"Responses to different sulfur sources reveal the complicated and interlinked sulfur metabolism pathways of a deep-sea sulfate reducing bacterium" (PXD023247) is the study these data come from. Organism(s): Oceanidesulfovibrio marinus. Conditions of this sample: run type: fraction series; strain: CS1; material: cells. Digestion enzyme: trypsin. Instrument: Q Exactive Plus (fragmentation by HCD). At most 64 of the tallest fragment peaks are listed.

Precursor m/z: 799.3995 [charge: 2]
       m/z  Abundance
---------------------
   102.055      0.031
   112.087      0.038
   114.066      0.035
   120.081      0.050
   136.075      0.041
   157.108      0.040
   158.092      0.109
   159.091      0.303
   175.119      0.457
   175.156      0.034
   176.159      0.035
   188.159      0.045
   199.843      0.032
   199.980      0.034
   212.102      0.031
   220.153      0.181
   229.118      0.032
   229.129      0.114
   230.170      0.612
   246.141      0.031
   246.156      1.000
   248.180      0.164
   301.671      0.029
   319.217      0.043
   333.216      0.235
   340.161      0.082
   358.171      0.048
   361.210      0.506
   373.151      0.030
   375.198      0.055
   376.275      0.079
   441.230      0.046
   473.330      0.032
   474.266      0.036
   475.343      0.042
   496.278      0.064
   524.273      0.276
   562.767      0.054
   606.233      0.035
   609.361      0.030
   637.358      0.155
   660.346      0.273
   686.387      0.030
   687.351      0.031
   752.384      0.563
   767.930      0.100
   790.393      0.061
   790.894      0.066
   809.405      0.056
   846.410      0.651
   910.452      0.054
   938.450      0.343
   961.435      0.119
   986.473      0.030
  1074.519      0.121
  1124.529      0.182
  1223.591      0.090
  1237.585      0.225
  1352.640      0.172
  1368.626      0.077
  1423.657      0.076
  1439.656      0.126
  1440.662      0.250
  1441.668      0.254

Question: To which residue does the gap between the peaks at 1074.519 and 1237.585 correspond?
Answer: Difference 163.066, in line with tyrosine (Y) (residue mass 163.063).

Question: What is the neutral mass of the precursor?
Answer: Subtract 1.00728 from the m/z and multiply the result by 2: 1596.784 Da.

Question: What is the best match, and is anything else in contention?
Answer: [TMT6plex]-MYIDGEWVEAR
Reliability: near certain
Not ruled out: none in contention

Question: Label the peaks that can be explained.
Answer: {"175.119": "y1", "246.156": "y2", "375.198": "y3", "474.266": "y4", "660.346": "y5", "846.410": "y7", "961.435": "y8", "1074.519": "y9", "1237.585": "y10", "361.210": "b1", "524.273": "b2", "637.358": "b3", "752.384": "b4", "809.405": "b5", "938.450": "b6", "1124.529": "b7", "1223.591": "b8", "1352.640": "b9", "157.108": "y1-H2O", "158.092": "y1-NH3", "229.129": "y2-NH3", "358.171": "y3-NH3", "333.216": "a1", "496.278": "a2", "609.361": "a3", "910.452": "a6", "790.393": "precursor-H2O 2+", "229.118": "int ID", "373.151": "int GEW", "102.055": "imm(E)", "112.087": "imm(R-NH3)", "136.075": "imm(Y)", "159.091": "imm(W)", "230.170": "intact tag", "790.894": "precursor-H2O 2+ isotope"}

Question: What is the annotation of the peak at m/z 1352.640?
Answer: You are looking at b9 at m/z 1352.640, which corresponds to the first 9 residues (MYIDGEWVE), charge 1+.

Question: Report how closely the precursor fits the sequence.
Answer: The theoretical m/z is 799.3977, which gives an error of +2.2 ppm.

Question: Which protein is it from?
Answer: Betaine-aldehyde dehydrogenase (betB, A0ABX6NKS1), residues 6 to 16.